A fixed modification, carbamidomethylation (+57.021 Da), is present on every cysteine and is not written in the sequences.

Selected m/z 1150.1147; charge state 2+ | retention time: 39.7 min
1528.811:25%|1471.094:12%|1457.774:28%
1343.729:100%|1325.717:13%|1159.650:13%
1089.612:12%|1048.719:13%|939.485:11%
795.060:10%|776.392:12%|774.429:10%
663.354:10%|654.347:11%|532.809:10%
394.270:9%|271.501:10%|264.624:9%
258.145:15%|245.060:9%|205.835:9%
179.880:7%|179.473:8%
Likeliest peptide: TGVLTEAVANPSATGINTSALVGR
How sure: 60%
Lower-ranked matches: anything else (confidence 40%)
Neutral mass: 2298.215 Da
Fragment ions: 258.145 = b3; 654.347 = b7-H2O; 939.485 = b10-NH3; 1159.650 = y12; 1325.717 = y14-H2O; 1343.729 = y14; 1457.774 = y15; 1528.811 = y16

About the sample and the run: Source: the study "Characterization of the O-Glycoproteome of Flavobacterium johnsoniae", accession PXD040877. Sampled organism(s): Flavobacterium johnsoniae UW101. Recorded for this sample: strain: UW101; extract: SDS-PAGE gel bands, trypsin digest. The sample was digested using trypsin. Spectra from Orbitrap Fusion Lumos.